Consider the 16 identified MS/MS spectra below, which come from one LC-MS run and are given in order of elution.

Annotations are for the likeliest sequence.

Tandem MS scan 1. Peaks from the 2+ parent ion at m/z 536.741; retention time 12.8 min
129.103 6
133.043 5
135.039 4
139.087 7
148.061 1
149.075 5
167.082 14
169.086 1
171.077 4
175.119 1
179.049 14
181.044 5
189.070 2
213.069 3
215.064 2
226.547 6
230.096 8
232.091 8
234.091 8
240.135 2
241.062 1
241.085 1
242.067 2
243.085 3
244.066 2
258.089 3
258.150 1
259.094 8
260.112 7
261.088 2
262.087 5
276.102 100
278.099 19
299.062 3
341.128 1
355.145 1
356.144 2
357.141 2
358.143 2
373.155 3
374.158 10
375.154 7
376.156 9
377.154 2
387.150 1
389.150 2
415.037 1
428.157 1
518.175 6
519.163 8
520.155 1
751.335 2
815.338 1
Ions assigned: b6 = 751.34, b2-H2O = 240.14, b2 = 258.15, y1 = 175.12, y6 = 815.34
Call: EKYNTDM(ox)R
P(correct): 0.90
Modified residues: oxidation on M7; Backbone bonds with an ion: 3 of 7; Organism: Fervidobacterium changbaicum

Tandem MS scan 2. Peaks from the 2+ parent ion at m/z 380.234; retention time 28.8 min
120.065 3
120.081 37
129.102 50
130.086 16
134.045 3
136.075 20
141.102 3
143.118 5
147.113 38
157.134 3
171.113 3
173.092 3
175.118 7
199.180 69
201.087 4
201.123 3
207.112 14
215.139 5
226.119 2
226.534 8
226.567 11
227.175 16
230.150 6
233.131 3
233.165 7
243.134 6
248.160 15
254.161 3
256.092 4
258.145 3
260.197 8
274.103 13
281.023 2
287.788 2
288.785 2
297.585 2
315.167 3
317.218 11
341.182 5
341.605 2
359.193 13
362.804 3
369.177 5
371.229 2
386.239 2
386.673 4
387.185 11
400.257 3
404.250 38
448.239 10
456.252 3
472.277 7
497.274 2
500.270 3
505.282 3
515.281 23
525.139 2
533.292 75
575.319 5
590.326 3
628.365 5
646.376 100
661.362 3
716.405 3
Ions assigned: y6 = 646.38, y5 = 533.29, a2 = 199.18, y1-H2O = 129.10, y4 = 404.25, y1 = 147.11, y5-H2O = 515.28, y1-NH3 = 130.09, b2 = 227.18, internal ESG = 274.10, y3 = 317.22, internal LESG = 387.19, y2 = 260.20, a5 = 472.28, internal LE = 243.13, internal LE-CO = 215.14, y6-H2O = 628.37, internal GL-CO = 143.12, internal ESG-H2O = 256.09, y5-H2O^2 = 258.15, b5 = 500.27, internal GL = 171.11, y4-H2O = 386.24, precursor-H2O^2 = 371.23
Call: ILESGLK
P(correct): 0.95
Modified residues: none; Backbone bonds with an ion: 6 of 6

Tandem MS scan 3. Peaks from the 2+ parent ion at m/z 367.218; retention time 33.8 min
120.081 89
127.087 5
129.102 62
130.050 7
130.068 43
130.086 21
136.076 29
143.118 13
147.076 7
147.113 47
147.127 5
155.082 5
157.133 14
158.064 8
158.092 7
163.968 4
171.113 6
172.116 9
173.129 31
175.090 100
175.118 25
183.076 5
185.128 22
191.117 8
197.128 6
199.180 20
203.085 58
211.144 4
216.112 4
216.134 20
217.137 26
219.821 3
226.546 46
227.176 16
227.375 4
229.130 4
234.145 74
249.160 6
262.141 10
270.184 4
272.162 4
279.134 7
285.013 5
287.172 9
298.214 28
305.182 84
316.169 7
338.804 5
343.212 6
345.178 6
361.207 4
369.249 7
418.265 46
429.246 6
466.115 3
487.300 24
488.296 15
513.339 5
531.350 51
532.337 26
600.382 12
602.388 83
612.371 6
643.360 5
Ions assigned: a2 = 175.09, y3 = 305.18, y6 = 602.39, y2 = 234.15, y1-H2O = 129.10, b2 = 203.09, y5 = 531.35, y1 = 147.11, y4 = 418.27, internal ALI = 298.21, internal AL = 185.13, y1-NH3 = 130.09, internal LI-CO = 199.18, y2-H2O = 216.13, internal LI = 227.18, internal AL-CO = 157.13, y3-H2O = 287.17, internal ALIA = 369.25, b3 = 316.17, y5-H2O = 513.34, internal IAS = 272.16
Call: MALIASK
P(correct): 0.90
Other candidates: MALLASK (0.10)
I/L variants: identical fragment masses.
Modified residues: none; Backbone bonds with an ion: 6 of 6; Organism: Fervidobacterium changbaicum

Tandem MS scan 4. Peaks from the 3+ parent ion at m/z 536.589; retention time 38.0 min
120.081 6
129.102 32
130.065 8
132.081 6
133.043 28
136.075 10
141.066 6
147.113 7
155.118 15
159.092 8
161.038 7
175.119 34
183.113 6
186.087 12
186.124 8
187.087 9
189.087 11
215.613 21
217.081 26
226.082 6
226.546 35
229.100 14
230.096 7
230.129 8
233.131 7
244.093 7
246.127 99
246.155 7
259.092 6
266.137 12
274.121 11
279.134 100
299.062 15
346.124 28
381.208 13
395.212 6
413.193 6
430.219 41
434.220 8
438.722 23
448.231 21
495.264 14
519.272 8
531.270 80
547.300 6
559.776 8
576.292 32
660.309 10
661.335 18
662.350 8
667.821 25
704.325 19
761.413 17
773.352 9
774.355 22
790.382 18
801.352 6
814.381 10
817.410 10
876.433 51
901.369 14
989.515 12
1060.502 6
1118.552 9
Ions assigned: a2 = 246.13, y8 = 876.43, y3-H2O = 430.22, y1 = 175.12, y5 = 576.29, a1 = 133.04, internal SEE = 346.12, y12^2 = 667.82, y8^2 = 438.72, y3 = 448.23, y7 = 761.41, y9^2 = 495.26, y7^2 = 381.21, y9 = 989.52, b2 = 274.12, y10 = 1118.55, y4 = 519.27, y10^2 = 559.78
Call: C(cam)LSEEIDGKGALC(cam)R
P(correct): 0.99
Modified residues: carbamidomethylation on C1 and carbamidomethylation on C13; Backbone bonds with an ion: 9 of 13; Organism: Fervidobacterium changbaicum

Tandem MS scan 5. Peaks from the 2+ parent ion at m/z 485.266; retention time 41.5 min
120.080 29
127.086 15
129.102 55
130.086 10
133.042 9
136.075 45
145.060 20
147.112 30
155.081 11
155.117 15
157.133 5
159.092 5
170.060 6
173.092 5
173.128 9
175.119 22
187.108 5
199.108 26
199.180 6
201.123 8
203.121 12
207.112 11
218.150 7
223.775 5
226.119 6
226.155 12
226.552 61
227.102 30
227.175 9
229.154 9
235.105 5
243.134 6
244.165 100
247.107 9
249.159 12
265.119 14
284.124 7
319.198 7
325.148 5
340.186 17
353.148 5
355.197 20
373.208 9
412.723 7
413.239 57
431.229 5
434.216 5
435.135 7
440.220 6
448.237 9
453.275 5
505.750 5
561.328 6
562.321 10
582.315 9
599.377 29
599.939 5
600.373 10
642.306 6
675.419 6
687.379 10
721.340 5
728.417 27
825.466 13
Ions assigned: y2 = 244.17, y7^2 = 413.24, y1-H2O = 129.10, y1 = 147.11, y5 = 599.38, y6 = 728.42, y3-H2O = 355.20, b2 = 145.06, internal PEL = 340.19, y7 = 825.47, y2-H2O = 226.16, y1-NH3 = 130.09, y3 = 373.21, internal PELLE = 582.32, internal GPE = 284.12, b4-H2O = 353.15
Call: SGPELLEPK
P(correct): 0.99
Modified residues: none; Backbone bonds with an ion: 6 of 8; Organism: Fervidobacterium changbaicum

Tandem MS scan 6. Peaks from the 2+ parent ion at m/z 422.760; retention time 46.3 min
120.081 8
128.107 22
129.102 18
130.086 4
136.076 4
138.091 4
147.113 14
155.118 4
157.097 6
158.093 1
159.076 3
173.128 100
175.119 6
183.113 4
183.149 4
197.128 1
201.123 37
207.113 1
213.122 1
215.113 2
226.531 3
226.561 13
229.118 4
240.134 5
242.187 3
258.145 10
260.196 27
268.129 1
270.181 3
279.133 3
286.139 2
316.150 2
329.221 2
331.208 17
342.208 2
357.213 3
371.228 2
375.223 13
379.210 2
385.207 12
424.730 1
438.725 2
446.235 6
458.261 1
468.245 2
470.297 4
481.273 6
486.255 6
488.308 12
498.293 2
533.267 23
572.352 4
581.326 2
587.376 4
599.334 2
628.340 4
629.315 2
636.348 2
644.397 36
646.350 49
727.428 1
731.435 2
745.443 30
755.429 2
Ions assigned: a2 = 173.13, b2 = 201.12, y6 = 644.40, y7 = 745.44, y2 = 260.20, y1-H2O = 129.10, y1 = 147.11, y3 = 375.22, y4 = 488.31, internal GVID = 385.21, b3 = 258.15, internal GV = 157.10, b3-H2O = 240.13, y1-NH3 = 130.09, b2-H2O = 183.11, y5 = 587.38, internal ID = 229.12, b5 = 470.30, b4 = 357.21, internal GVI = 270.18, y2-H2O = 242.19, internal TG = 159.08, internal TGVI = 371.23, y7-H2O = 727.43
Call: VTGVIDLK
P(correct): 0.99
Modified residues: none; Backbone bonds with an ion: 7 of 7; Organism: Fervidobacterium changbaicum

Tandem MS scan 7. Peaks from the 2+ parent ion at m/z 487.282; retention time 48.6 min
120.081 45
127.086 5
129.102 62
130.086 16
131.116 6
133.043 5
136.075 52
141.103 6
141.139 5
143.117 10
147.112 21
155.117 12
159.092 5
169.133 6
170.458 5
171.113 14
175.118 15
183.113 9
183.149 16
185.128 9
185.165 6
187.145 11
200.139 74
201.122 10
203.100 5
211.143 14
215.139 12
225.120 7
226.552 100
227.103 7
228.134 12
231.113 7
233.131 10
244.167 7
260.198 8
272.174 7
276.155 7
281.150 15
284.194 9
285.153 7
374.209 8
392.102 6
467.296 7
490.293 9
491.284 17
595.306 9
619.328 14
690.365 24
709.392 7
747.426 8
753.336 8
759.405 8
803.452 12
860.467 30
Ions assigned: y1-H2O = 129.10, y8 = 860.47, y6 = 690.37, y1 = 147.11, y1-NH3 = 130.09, y5 = 619.33, b2 = 171.11, y7 = 803.45, a2 = 143.12, b3 = 284.19, y2 = 276.16
Call: LGLAETIEK
P(correct): 0.99
Modified residues: none; Backbone bonds with an ion: 6 of 8; Organism: Fervidobacterium changbaicum

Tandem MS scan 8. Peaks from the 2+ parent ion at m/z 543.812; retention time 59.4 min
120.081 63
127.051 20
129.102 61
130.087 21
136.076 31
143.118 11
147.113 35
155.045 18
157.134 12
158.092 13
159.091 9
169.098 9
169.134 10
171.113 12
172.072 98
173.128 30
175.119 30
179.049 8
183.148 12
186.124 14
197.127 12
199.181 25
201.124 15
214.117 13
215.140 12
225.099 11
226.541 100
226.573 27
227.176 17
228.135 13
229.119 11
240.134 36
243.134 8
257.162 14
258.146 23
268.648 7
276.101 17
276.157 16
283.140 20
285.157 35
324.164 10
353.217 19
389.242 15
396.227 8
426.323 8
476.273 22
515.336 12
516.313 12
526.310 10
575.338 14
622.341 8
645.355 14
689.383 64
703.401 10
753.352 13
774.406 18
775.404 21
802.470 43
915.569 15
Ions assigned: b2 = 172.07, y6 = 689.38, y1-H2O = 129.10, y7 = 802.47, y1 = 147.11, b3 = 285.16, y2-H2O = 258.15, y4 = 476.27, y1-NH3 = 130.09, b2-NH3 = 155.05, y2 = 276.16, y3 = 389.24, a3 = 257.16, y5 = 575.34
Call: GNLLNVSIEK
P(correct): 0.99
Modified residues: none; Backbone bonds with an ion: 8 of 9; Organism: Fervidobacterium changbaicum

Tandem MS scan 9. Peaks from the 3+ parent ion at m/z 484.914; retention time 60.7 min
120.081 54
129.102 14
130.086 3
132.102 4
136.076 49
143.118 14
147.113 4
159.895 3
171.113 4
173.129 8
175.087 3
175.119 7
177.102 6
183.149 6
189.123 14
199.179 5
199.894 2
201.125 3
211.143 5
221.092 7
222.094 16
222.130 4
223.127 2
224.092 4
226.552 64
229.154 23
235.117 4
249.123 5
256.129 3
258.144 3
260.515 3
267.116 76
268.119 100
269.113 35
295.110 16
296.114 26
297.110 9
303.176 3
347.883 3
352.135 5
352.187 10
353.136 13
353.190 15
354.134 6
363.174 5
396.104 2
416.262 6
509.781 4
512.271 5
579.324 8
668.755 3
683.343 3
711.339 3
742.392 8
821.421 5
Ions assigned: imm F = 120.08, imm Y = 136.08, y4 = 579.32, y5 = 742.39, y1 = 175.12, y3 = 416.26, b2 = 235.12, y2 = 303.18, b6 = 711.34
Call: HPLDTFYYIQR
P(correct): 0.98
Modified residues: none; Backbone bonds with an ion: 6 of 10; Organism: Fervidobacterium changbaicum

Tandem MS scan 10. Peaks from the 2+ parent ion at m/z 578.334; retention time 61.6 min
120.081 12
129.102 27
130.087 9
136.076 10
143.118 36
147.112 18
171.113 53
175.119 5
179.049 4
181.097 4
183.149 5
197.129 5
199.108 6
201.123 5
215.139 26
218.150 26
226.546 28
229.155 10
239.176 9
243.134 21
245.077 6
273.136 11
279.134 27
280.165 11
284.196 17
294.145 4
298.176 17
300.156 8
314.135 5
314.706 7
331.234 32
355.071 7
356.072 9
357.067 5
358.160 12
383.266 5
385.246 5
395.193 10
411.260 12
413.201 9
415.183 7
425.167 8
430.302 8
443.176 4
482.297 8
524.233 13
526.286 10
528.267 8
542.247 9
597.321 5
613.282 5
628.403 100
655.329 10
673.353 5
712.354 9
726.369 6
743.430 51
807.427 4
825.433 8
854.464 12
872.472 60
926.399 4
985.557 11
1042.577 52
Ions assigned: y6 = 628.40, y8 = 872.47, b2 = 171.11, y10 = 1042.58, y7 = 743.43, a2 = 143.12, y3 = 331.23, y1-H2O = 129.10, y2 = 218.15, internal LE-CO = 215.14, internal LE = 243.13, y1 = 147.11, b3 = 284.20, internal PTV = 298.18, internal LED = 358.16, y8-H2O = 854.46, internal PTVI = 411.26, internal PTV-H2O = 280.17, y9 = 985.56, y1-NH3 = 130.09, internal DPTV = 413.20, y4 = 430.30, b8 = 825.43, b5 = 528.27, internal GLE = 300.16, internal PTVIA = 482.30, internal GLED = 415.18, y6^2 = 314.71, internal PT = 199.11, internal ED = 245.08, b7 = 726.37, internal DPT = 314.14, y2-NH3 = 201.12, internal TVIA = 385.25, internal PT-H2O = 181.10, b8-H2O = 807.43, internal EDPT = 443.18
Call: LGLEDPTVIAK
P(correct): 0.99
Modified residues: none; Backbone bonds with an ion: 9 of 10; Organism: Fervidobacterium changbaicum

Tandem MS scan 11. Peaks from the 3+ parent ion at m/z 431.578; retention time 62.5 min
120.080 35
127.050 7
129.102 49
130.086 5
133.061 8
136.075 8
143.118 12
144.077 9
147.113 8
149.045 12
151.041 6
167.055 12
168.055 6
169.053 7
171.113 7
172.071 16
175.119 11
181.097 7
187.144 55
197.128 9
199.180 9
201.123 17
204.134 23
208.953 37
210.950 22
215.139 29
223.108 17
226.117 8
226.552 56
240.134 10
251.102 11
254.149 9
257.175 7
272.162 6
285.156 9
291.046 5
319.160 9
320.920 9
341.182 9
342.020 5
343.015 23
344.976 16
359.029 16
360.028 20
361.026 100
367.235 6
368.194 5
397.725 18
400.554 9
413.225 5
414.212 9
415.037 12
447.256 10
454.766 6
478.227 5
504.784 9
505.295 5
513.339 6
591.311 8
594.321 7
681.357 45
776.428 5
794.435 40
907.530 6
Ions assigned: y1-H2O = 129.10, y6 = 681.36, y7 = 794.44, imm F = 120.08, y2 = 204.13, y7^2 = 397.73, b2 = 172.07, y4 = 447.26, a2 = 144.08, y3 = 319.16, y9^2 = 504.78, internal GLT-H2O = 254.15, b3 = 285.16, y6^2 = 341.18, y1 = 147.11, y5 = 594.32, y8 = 907.53, internal GLT = 272.16, b4-H2O = 368.19, y1-NH3 = 130.09, internal SFKD = 478.23, y7-H2O = 776.43
Call: NGLTLLSFKDGK
P(correct): 0.99
Modified residues: none; Backbone bonds with an ion: 10 of 11; Organism: Fervidobacterium changbaicum

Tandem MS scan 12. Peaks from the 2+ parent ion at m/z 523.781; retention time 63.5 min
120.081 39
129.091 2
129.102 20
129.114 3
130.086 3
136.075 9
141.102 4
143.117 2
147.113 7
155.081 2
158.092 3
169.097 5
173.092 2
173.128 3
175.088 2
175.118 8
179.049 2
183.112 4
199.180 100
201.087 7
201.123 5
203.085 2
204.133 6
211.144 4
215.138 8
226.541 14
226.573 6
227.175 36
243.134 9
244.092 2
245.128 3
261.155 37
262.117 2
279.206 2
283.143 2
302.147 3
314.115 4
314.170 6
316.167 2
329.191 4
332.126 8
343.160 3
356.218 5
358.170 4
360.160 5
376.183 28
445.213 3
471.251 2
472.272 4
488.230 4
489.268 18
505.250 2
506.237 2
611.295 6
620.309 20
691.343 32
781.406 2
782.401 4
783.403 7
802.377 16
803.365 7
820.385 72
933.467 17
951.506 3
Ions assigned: a2 = 199.18, y8 = 820.39, y3 = 261.16, b2 = 227.18, y7 = 691.34, y4 = 376.18, y1-H2O = 129.10, y6 = 620.31, y5 = 489.27, y9 = 933.47, y8-H2O = 802.38, internal LE = 243.13, internal EAM = 332.13, internal LE-CO = 215.14, y8-NH3 = 803.37, y1 = 147.11, internal EA = 201.09, internal LEA = 314.17, y2 = 204.13, b3 = 356.22, internal MLD = 360.16, internal EAM-H2O = 314.12, y4-H2O = 358.17, y6-NH3^2 = 302.15, internal LEAM = 445.21, y1-NH3 = 130.09, internal LDGG = 343.16, internal AM = 203.09, internal AML = 316.17, internal EA-CO = 173.09, internal AM-CO = 175.09, y5-H2O = 471.25
Call: LLEAMLDGGK
P(correct): 0.99
Modified residues: none; Backbone bonds with an ion: 9 of 9; Organism: Fervidobacterium changbaicum

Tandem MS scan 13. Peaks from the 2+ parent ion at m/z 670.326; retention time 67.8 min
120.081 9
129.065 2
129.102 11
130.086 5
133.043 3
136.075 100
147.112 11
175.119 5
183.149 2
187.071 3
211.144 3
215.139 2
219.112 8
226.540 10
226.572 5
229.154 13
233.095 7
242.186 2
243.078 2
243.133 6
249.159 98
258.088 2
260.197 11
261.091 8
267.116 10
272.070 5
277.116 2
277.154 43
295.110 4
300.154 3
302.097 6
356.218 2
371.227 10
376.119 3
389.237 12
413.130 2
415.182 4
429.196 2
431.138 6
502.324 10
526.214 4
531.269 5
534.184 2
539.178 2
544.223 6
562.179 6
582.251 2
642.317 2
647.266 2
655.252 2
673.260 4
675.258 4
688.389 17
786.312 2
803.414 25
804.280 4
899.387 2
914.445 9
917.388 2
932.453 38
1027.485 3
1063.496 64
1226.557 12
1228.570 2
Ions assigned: imm Y = 136.08, a2 = 249.16, y9 = 1063.50, b2 = 277.15, y8 = 932.45, y7 = 803.41, y6 = 688.39, y3 = 389.24, y10 = 1226.56, y2 = 260.20, y1-H2O = 129.10, y1 = 147.11, y4 = 502.32, internal YM-CO = 267.12, y3-H2O = 371.23, y8-H2O = 914.45, internal ME = 261.09, internal ME-CO = 233.10, internal EI = 243.13, internal EDGE = 431.14, internal EDG = 302.10, y1-NH3 = 130.09, internal DGEI = 415.18, internal YM = 295.11, internal GEI = 300.15, internal MED = 376.12, internal GE = 187.07, internal EI-CO = 215.14, internal IEL = 356.22, y2-H2O = 242.19, internal YMED = 539.18, internal ME-H2O = 243.08, internal GEIE = 429.20
Call: LYMEDGEIELK
P(correct): 0.99
Modified residues: none; Backbone bonds with an ion: 9 of 10; Organism: Fervidobacterium changbaicum

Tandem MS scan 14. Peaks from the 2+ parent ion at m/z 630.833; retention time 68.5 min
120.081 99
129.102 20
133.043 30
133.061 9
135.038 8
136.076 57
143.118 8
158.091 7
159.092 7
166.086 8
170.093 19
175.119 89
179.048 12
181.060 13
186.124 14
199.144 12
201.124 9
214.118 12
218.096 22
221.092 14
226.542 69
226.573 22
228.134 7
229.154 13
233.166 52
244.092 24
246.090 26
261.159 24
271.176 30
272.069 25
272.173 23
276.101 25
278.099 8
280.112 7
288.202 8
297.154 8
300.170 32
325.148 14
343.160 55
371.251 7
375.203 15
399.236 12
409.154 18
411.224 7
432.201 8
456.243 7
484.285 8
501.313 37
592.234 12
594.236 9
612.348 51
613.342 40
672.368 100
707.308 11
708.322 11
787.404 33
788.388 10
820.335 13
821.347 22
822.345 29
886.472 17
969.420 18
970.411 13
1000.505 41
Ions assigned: y6 = 672.37, imm F = 120.08, y1 = 175.12, a2 = 233.17, y9 = 1000.51, y2-NH3 = 271.18, b2 = 261.16, b3 = 375.20, y2 = 288.20, y1-NH3 = 158.09
Call: FLNVDPESAIR
P(correct): 0.99
Modified residues: none; Backbone bonds with an ion: 5 of 10; Organism: Fervidobacterium changbaicum

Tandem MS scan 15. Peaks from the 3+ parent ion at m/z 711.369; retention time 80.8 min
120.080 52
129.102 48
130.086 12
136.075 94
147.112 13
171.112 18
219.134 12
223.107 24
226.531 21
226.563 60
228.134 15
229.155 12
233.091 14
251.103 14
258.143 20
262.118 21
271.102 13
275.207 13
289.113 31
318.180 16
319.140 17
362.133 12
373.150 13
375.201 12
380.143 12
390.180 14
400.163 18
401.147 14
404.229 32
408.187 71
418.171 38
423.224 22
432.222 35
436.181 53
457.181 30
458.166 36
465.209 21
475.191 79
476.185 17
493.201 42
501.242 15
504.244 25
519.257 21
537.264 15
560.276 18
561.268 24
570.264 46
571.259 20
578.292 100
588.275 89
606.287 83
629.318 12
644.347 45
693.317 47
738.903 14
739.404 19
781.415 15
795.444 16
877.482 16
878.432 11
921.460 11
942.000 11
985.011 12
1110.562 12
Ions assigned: imm Y = 136.08, imm F = 120.08, y1-H2O = 129.10, a2 = 223.11, y12^2 M+1 = 739.40, y13^2 = 795.44, y12^2 = 738.90, b2-H2O = 233.09, b2 = 251.10, y1 = 147.11, y2 = 275.21, b3 = 380.14, y16^2 = 985.01, y1-NH3 = 130.09, b3-H2O = 362.13
Call: YSEYLLEDEAIRDFIKK
P(correct): 0.90
Modified residues: none; Backbone bonds with an ion: 7 of 16; Organism: Fervidobacterium changbaicum

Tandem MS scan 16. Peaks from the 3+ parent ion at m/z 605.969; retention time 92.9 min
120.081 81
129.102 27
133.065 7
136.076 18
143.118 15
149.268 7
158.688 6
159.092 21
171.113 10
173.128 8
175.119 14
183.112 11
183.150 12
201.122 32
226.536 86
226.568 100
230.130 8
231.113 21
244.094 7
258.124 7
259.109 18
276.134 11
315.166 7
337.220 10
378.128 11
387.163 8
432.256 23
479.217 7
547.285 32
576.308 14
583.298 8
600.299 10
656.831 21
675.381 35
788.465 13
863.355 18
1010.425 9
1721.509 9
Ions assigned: imm F = 120.08, y6 = 675.38, y5 = 547.29, y4 = 432.26, y11^2 = 656.83, b2-NH3 = 259.11, b7-H2O = 863.36, y1 = 175.12, y7 = 788.47, internal FDD = 378.13, b2 = 276.13, precursor-NH3^3 = 600.30, b8-H2O = 1010.43, y10^2 = 583.30, b3-H2O = 387.16, b2-H2O = 258.12
Call: QFEVFDDFIKDVGTR
P(correct): 0.99
Modified residues: none; Backbone bonds with an ion: 8 of 14; Organism: Fervidobacterium changbaicum

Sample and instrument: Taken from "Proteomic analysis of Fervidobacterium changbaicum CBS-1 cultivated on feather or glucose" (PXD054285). organism=Fervidobacterium changbaicum. Recorded for this sample: strain: CBS-1; genome: CP026721. Protease used: trypsin. Instrument: Orbitrap Exploris 480.